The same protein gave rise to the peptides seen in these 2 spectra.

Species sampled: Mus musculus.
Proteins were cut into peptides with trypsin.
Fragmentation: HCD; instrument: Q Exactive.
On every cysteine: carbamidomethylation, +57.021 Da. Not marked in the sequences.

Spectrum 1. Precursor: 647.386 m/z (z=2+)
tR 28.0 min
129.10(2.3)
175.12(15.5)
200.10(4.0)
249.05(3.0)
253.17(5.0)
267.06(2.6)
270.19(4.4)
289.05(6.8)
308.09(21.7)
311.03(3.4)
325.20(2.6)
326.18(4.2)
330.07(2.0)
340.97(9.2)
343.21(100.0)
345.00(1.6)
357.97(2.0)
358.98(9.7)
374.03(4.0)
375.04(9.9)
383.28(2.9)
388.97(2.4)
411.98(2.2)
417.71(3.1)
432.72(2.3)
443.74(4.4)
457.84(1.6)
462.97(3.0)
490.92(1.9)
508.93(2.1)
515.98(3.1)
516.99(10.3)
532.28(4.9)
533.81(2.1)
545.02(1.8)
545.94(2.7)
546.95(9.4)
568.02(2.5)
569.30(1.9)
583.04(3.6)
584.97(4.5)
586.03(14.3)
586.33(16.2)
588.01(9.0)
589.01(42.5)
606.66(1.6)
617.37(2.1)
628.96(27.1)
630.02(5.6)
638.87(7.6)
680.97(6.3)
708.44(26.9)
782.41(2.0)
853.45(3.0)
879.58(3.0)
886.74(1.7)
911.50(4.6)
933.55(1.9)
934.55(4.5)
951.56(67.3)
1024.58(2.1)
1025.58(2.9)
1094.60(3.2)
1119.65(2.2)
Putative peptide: LRLPLDKDPAR
ID confidence: 0.99
Other contenders: none in contention
Annotation: 175.12 = y1, 253.17 = b2-NH3, 270.19 = b2, 325.20 = y3-H2O, 326.18 = y3-NH3, 343.21 = y3, 383.28 = b3, 569.30 = int PLDKD, 586.33 = y5, 638.87 = p-NH3(2+), 708.44 = b6, 911.50 = y8, 933.55 = b8-H2O, 951.56 = b8, 1024.58 = y9, 1119.65 = b10

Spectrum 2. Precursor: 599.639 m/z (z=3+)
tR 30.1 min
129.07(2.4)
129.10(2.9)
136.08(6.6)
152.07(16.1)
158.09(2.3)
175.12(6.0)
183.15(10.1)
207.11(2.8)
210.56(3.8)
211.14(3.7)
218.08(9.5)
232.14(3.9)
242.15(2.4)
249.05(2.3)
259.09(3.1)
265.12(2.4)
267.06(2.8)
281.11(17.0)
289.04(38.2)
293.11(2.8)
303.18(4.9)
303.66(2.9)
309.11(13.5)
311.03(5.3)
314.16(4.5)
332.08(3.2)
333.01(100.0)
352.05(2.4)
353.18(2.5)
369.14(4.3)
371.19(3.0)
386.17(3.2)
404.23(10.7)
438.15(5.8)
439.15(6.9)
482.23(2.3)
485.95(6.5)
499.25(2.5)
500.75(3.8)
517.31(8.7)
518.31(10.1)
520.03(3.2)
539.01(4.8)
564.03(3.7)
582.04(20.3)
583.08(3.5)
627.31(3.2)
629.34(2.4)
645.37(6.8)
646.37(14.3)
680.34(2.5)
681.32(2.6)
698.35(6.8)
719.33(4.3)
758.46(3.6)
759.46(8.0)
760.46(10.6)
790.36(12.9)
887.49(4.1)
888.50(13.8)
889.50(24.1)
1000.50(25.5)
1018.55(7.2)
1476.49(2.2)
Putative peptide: QEQIQAVPIANCQAAR
ID confidence: 0.99
Other contenders: none in contention
Annotation: 158.09 = y1-NH3, 175.12 = y1, 369.14 = b3-NH3, 386.17 = b3, 482.23 = b4-NH3, 499.25 = b4, 500.75 = y9(2+), 627.31 = b5, 680.34 = b6-H2O, 681.32 = b6-NH3, 698.35 = b6, 719.33 = y6, 790.36 = y7, 1000.50 = y9

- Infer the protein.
  Plectin (Plec, Q9QXS1).